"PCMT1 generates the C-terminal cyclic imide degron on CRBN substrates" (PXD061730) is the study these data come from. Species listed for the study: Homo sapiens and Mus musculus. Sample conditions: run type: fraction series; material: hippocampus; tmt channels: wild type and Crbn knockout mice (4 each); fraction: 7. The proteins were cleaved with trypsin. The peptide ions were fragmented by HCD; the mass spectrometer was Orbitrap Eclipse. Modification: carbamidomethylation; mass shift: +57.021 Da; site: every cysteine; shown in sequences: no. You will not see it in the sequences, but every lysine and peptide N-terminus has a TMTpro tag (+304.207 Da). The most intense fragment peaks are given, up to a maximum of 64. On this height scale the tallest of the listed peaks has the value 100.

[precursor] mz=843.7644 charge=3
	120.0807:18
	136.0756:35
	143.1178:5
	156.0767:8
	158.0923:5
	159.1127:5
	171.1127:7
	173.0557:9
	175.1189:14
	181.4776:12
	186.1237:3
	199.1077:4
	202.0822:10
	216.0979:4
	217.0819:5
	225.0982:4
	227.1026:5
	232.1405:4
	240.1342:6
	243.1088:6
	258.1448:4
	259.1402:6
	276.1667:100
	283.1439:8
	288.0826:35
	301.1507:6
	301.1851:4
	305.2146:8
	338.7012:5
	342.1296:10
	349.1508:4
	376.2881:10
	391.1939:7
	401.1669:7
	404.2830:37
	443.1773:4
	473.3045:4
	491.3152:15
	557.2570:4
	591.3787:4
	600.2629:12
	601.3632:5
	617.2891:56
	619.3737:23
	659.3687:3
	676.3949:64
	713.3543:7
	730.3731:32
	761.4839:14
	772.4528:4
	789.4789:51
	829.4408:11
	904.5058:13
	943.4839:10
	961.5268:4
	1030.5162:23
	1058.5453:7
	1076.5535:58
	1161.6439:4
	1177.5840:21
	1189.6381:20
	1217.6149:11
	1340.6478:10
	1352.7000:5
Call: VSQGLN(deam)GDLYFSNVLPEDTR
Match confidence: very strong, 99%
PTMs: deamidation on N6
Elemental formula: C105[13C]7H174N26[15N]2O38
Theoretical neutral mass: 2528.2719 Da
Explained intensity: 90%
Measured neutral mass: 2528.271 Da
Residues whose order the peaks leave open: P16-E17
Annotated peaks: 175.1189 [y1]; 276.1667 [y2]; 391.1939 [y3]; 617.2891 [y5]; 730.3731 [y6]; 829.4408 [y7]; 943.4839 [y8]; 1030.5162 [y9]; 1177.5840 [y10]; 1340.6478 [y11]; 404.2830 [b1]; 491.3152 [b2]; 619.3737 [b3]; 676.3949 [b4]; 789.4789 [b5]; 904.5058 [b6]; 961.5268 [b7]; 1076.5535 [b8]; 1189.6381 [b9]; 1352.7000 [b10]; 158.0923 [y1-NH3]; 259.1402 [y2-NH3]; 600.2629 [y5-NH3]; 473.3045 [b2-H2O]; 601.3632 [b3-H2O]; 659.3687 [b4-NH3]; 772.4528 [b5-NH3]; 1058.5453 [b8-H2O]; 376.2881 [a1]; 591.3787 [a3]; 761.4839 [a5]; 1161.6439 [a9]; 143.1178 [int GL-CO]; 171.1127 [int GL]; 173.0557 [int N(deam)G]; 199.1077 [int PE-CO]; 202.0822 [int SN]; 216.0979 [int SQ]; 217.0819 [int DT]; 227.1026 [int PE]; 288.0826 [int N(deam)GD]; 301.1507 [int SNV]; 342.1296 [int PED]; 349.1508 [int FSN]; 401.1669 [int LN(deam)GD]; 443.1773 [int PEDT]; 120.0807 [immonium F]; 136.0756 [immonium Y]; 305.2146 [whole tag]